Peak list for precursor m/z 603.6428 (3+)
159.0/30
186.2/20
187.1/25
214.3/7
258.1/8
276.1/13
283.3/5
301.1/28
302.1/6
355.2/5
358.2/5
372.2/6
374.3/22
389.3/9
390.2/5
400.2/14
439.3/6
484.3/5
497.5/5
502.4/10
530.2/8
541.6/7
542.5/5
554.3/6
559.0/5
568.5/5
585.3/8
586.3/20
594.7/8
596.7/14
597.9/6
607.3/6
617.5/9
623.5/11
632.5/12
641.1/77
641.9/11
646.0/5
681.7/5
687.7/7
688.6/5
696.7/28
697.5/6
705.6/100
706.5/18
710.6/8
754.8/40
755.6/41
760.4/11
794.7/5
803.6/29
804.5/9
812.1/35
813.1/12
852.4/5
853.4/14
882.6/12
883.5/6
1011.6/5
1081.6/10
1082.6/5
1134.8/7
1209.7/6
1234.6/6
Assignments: y12++ (705.6), y11++ (641.1), y13++ (754.8), y14++ (812.1), a2 (159.0), b3 (301.1), b2 (187.1), b4 (400.2), y2 (276.1), y7 (882.6), y4 (502.4), y9 (1081.6), y3 (389.3), y5 (617.5), y2-H2O (258.1), y7 isotope (883.5), y10 (1209.7), y4-H2O (484.3), y9 isotope (1082.6)
Interpretation: DANVEAQAQKHDIIEK, probability 99%
Calculated monoisotopic mass: 1807.9064 Da; Intensity explained: 50%; Cleavages seen: 11 of 15

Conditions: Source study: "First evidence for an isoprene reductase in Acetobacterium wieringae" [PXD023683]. The sample: organism: enrichment culture (Acetobacterium wieringae and Comamonas sp.); material: cells; medium: H2/bicarbonate minimal medium; treatment: isoprene; time: 10 days. The sample was digested using trypsin. The peptide ions were fragmented by HCD; the mass spectrometer was Orbitrap Fusion Lumos. Fragment masses are of low resolution, good to about 0.5 m/z.